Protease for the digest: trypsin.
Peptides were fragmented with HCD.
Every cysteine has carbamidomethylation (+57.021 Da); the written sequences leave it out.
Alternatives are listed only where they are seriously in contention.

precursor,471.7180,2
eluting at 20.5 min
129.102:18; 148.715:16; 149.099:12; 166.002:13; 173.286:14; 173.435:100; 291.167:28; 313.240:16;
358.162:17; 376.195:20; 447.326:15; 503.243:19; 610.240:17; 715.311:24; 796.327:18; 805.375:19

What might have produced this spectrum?
HSQSPDSGK
Reliability: 98%

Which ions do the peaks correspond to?
mz,ion
291.17,y_3
503.24,y_5
805.38,y_8
796.33,b_8
129.10,y_1-H2O

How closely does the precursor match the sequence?
Error +1.2 ppm vs. calculated m/z 471.7174.

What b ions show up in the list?
b8.

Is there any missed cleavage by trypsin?
No.